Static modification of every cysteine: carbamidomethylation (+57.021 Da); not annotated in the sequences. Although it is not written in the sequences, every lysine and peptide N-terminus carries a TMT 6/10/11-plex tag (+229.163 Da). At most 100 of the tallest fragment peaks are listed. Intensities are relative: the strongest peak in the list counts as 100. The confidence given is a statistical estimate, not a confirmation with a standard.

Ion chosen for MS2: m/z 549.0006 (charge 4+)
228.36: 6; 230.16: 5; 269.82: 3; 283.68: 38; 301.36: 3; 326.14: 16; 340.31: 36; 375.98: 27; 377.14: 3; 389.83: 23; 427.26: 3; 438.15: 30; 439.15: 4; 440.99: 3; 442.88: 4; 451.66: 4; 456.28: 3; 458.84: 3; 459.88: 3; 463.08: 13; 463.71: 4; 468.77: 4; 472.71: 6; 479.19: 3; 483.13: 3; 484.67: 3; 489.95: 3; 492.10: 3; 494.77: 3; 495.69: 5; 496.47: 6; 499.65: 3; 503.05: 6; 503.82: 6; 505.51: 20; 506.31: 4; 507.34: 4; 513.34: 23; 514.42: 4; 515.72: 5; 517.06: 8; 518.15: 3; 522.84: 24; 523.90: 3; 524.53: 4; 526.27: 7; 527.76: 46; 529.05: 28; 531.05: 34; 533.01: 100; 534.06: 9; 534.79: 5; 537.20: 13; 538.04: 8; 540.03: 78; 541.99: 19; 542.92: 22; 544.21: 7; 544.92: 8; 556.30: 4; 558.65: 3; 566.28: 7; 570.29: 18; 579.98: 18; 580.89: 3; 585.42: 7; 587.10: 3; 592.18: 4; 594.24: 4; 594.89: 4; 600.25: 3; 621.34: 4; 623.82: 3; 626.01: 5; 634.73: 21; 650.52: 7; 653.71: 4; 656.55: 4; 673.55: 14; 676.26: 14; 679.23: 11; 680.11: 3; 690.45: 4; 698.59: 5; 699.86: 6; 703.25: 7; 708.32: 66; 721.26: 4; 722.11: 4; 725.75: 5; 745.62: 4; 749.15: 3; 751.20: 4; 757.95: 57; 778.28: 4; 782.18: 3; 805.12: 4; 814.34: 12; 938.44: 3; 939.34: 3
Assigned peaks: 427.26 y3; 541.99 y7^2; 634.73 y9^2; 708.32 y10^2; 757.95 y11^2; 814.34 y12^2; 438.15 b2; 566.28 b3; 283.68 b3^2; 679.23 b4; 340.31 b4^2; 389.83 b5^2; 527.76 b7^2; 570.29 y8^2 or y4-17; 439.15 b2 iso1; 680.11 b4 iso1
Peptide: AHQLVM(+15.99)EGYNW(+31.99)CHDR
How sure: high, 85%
Runners-up: anything else, very low, 15%
Elemental formula: C90[13C]4H138N27[15N]O29S2
Theoretical neutral mass: 2191.9730 Da
Precursor error: +0.1 ppm
Intensity explained: 35%
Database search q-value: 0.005
Measured neutral mass: 2191.973 Da
Stretches of unproven order: A1-H2, Y9-C12, H13-R15

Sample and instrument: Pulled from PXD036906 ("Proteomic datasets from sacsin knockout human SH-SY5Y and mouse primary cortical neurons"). Sample organism: Mus musculus. The peptides result from digestion with trypsin. Which fragmentation method? CID. Fragment tolerance: 0.5 m/z.